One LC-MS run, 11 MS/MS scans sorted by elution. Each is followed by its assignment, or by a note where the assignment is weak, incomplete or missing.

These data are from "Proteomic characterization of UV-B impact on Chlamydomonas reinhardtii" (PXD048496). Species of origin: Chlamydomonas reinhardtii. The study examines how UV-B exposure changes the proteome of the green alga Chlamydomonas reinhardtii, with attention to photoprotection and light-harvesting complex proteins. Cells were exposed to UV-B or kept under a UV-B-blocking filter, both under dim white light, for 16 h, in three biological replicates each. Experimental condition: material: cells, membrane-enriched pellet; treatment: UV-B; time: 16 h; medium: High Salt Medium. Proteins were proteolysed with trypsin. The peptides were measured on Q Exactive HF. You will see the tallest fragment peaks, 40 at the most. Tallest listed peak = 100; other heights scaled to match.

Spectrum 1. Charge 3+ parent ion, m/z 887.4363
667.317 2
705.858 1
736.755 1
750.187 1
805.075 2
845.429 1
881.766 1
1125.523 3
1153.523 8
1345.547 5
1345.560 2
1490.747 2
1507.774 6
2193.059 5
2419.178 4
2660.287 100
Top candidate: (fo)-GRPEGAAPSSGSAPPPASGGGGAYRPPAR
Probability correct: 0.40
Not ruled out: other (prob. 0.60)
Fragment assignments: y15^2 at 705.858, y16 at 1507.774, y25 at 2193.059, y27 at 2419.178, b7 at 667.317, b13 at 1153.523, y16-17 at 1490.747, a13 at 1125.523, precursor-17^3 at 881.766, precursor at 2660.287

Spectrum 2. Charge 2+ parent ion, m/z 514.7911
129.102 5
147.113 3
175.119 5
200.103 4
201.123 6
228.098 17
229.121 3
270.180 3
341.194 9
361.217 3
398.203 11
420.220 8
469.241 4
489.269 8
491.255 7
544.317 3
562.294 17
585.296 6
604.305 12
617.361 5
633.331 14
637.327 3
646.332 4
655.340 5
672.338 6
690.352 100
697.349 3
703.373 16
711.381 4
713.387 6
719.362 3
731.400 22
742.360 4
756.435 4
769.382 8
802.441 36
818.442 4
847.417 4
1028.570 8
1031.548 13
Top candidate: (fo)-LGVNKDNLK
Probability correct: 0.85
Not ruled out: other (prob. 0.15)
Fragment assignments: y1 at 147.113, y4 at 489.269, y5 at 617.361, y6 at 731.400, b6 at 655.340, b7 at 769.382, y1-18 at 129.102, y6-18 at 713.387, b6-18 at 637.327, a3 at 270.180, precursor at 1028.570

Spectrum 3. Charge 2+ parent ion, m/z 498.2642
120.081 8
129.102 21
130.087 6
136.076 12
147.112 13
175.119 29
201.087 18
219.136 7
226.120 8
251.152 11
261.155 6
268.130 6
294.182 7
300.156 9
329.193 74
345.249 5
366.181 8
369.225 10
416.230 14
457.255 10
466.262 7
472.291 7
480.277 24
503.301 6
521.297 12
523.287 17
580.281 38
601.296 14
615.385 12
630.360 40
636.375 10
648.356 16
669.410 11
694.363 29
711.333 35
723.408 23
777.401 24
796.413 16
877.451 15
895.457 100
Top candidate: VGDSLGGYVK at M+1
Probability correct: 0.99
Fragment assignments: y1 at 147.112, y4 at 466.262, y5 at 523.287, y6 at 636.375, y7 at 723.408, y9 at 895.457, y1-17 at 130.087, y9-18 at 877.451, a2 at 129.102, Imm-Y at 136.076

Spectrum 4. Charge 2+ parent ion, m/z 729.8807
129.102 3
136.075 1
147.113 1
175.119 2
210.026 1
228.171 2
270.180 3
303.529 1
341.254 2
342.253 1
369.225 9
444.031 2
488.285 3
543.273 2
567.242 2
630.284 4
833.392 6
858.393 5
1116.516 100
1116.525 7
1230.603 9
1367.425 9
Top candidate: (fo)-GASSGNKDIINNLK
Probability correct: 0.35
Not ruled out: other (prob. 0.65)
Fragment assignments: y1 at 147.113, y4 at 488.285, b7 at 630.284, b9 at 858.393, y1-18 at 129.102

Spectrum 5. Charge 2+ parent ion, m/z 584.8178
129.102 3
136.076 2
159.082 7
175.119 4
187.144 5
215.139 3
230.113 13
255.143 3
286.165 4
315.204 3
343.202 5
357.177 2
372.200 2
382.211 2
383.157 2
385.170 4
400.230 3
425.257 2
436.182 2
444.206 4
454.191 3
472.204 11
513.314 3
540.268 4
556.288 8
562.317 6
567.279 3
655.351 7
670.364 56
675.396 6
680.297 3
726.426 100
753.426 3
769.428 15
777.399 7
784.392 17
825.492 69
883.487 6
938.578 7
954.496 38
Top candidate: TIAVEVLD(-h2o)NGR
Probability correct: 0.85
Not ruled out: other (prob. 0.15)
Fragment assignments: y1 at 175.119, y5 at 556.288, y6 at 655.351, y7 at 784.392, y9 at 954.496, b2 at 215.139, a2 at 187.144

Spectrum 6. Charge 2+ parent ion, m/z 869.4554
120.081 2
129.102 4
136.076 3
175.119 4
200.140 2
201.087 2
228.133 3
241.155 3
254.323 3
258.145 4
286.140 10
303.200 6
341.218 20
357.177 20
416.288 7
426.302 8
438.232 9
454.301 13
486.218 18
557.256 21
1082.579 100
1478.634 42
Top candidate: (fo)-SGLAEAVPVGGSQAELPK
Probability correct: 0.40
Not ruled out: other (prob. 0.60)
Fragment assignments: y11 at 1082.579, b3 at 286.140, b4 at 357.177, b5 at 486.218, b6 at 557.256, y1-18 at 129.102, a3 at 258.145, internal AE at 201.087

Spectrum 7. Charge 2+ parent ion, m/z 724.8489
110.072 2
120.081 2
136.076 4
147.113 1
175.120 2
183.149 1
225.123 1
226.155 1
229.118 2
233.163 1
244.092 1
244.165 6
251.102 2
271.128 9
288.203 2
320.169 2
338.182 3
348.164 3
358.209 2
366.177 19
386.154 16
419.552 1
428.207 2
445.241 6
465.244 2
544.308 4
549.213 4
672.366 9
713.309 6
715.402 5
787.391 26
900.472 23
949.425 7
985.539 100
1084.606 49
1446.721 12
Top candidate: (fo)-ELDYLDGAVSNPK
Probability correct: 0.90
Fragment assignments: y1 at 147.113, y2 at 244.165, y3 at 358.209, y4 at 445.241, y5 at 544.308, y7 at 672.366, y8 at 787.391, y9 at 900.472, b2 at 271.128, b3 at 386.154, b4 at 549.213, y2-18 at 226.155, y4-17 at 428.207, internal DGA at 244.092, Imm-Y at 136.076

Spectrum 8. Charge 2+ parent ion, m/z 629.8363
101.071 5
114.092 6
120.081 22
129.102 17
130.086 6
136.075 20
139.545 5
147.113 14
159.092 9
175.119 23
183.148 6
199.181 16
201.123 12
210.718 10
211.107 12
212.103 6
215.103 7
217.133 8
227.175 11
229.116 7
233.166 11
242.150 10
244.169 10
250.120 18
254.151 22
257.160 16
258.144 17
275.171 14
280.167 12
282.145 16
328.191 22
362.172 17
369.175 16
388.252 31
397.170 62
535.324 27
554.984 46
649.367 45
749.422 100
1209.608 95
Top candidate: ID(-h2o)ADLDVFIQK
Probability correct: 0.80
Not ruled out: IDAD(-h2o)LDVFIQK (prob. 0.10); other (prob. 0.10)
Fragment assignments, taking the likeliest candidate: y1 at 147.113, y2 at 275.171, y3 at 388.252, y4 at 535.324, y6 at 749.422, b2 at 211.107, b3 at 282.145, b4 at 397.170, y1-18 at 129.102, y1-17 at 130.086, y2-18 at 257.160, y2-17 at 258.144, a3 at 254.151, a4 at 369.175, internal DL-28 at 201.123, internal DV at 215.103, internal DL at 229.116, internal IQ at 242.150, internal DVF at 362.172, Imm-Q at 101.071, Imm-F at 120.081

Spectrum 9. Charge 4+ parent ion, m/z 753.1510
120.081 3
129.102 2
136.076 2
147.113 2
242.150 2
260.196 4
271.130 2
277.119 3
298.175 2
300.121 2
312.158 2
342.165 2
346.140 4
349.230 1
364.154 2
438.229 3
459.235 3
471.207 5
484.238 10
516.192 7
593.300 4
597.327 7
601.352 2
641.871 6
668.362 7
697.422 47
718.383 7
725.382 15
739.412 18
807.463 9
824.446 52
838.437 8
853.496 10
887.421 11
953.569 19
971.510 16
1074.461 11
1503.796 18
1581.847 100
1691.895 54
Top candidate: PVTGEIAGVFESIQPSDTDLGAKPPKDIK
Probability correct: 0.90
Fragment assignments: y1 at 147.113, y2 at 260.196, y6 at 697.422, y9 at 953.569, y12^2 at 641.871, y15 at 1581.847, b3 at 298.175, b5 at 484.238, b6 at 597.327, b7 at 668.362, b8 at 725.382, b9 at 824.446, b10 at 971.510, y1-18 at 129.102, y16-18 at 1691.895, internal IQ at 242.150, internal FE at 277.119, internal PSD at 300.121, internal PSDTD at 516.192, Imm-F at 120.081

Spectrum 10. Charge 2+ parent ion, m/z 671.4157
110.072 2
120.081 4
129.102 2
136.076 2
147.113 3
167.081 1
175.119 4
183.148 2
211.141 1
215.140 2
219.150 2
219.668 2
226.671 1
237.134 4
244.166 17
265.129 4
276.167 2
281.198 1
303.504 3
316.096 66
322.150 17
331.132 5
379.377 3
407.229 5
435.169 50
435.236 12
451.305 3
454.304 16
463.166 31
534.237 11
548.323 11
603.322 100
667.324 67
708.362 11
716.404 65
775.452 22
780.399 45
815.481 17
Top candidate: (fo)-VHGILVQLPLPK
Probability correct: 0.80
Not ruled out: other (prob. 0.20)
Fragment assignments: y1 at 147.113, y2 at 244.166, y4 at 454.304, b2 at 265.129, b3 at 322.150, b4 at 435.236, b5 at 548.323, b7 at 775.452, y1-18 at 129.102, a2 at 237.134, Imm-H at 110.072

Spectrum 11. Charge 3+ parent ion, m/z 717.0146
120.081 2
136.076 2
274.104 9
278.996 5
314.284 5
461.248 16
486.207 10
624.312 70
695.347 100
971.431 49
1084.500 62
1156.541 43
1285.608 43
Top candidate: (fo)-SSAAAAFHAELAEAVAYASGAR
Probability correct: 0.25
Not ruled out: other (prob. 0.75)
Fragment assignments: y5 at 461.248, y6 at 624.312, y7 at 695.347, b3 at 274.104, b10 at 971.431, b10^2 at 486.207, b11 at 1084.500, Imm-F at 120.081, Imm-Y at 136.076